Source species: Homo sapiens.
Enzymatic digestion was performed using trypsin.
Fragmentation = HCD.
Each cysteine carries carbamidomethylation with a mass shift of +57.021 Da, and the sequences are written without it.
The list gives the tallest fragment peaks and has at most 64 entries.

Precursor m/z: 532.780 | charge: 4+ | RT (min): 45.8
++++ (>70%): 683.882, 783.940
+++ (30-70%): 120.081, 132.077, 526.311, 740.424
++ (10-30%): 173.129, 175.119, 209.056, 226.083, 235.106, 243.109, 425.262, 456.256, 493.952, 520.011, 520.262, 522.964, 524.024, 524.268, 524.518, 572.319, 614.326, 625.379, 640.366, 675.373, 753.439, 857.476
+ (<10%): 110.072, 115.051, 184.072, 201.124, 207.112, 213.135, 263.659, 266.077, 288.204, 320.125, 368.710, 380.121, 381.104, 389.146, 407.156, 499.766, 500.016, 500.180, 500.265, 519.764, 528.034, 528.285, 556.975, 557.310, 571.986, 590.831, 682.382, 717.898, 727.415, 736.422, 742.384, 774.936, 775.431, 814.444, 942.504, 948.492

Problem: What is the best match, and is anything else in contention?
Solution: NQGDFSLSVRVGDQVTHIR
Match confidence: 99%

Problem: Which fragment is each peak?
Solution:
175.119	y1
288.204	y2
425.262	y3
213.135	y3 2+
526.311	y4
263.659	y4 2+
625.379	y5
753.439	y6
590.831	y10 2+
640.366	y11 2+
683.882	y12 2+
456.256	y12 3+
740.424	y13 2+
493.952	y13 3+
783.940	y14 2+
522.964	y14 3+
857.476	y15 2+
571.986	y15 3+
243.109	b2
368.710	y6-NH3 2+
675.373	y12-NH3 2+
774.936	y14-H2O 2+
775.431	y14-NH3 2+
226.083	b2-NH3
173.129	int SL-CO
201.124	int SL
207.112	int FS-CO
235.106	int FS
320.125	int GDF
407.156	int GDFS
110.072	immonium H
120.081	immonium F
572.319	y15 3+ 13C

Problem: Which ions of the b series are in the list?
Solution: b2.

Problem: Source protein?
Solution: Tyrosine-protein phosphatase non-receptor type 6 (PTPN6, P29350), residues 35 to 53.

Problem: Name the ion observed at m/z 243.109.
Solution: That peak, m/z 243.109, is b2: the first 2 residues (NQ), charge 1+.

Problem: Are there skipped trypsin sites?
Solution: No cut occurred after R10, so the count is 1.